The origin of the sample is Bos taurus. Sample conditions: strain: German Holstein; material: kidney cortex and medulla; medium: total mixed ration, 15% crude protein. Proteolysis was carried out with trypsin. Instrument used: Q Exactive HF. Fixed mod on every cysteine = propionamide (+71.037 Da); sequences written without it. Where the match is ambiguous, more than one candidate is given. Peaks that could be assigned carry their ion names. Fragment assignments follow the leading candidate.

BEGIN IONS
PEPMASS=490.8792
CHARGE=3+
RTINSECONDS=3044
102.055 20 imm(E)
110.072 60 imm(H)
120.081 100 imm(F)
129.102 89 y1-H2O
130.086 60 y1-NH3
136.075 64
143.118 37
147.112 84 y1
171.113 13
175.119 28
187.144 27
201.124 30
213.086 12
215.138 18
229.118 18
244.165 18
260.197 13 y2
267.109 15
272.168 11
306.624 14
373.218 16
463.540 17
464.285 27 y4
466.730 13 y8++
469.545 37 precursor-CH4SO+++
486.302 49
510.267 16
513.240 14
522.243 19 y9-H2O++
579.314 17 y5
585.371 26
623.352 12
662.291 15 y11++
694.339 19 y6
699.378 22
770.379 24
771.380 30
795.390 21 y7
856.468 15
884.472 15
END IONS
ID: M[Oxidation]DFEHTDN[Deamidated]GFLK
ID confidence: secure
Calculated monoisotopic mass: 1469.6133 Da
Precursor mass error: +1.7 ppm
Explained intensity: 51%
Backbone bonds with an ion: 8 of 11
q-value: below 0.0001
Organism: Bos taurus
Observed mass: 1469.616 Da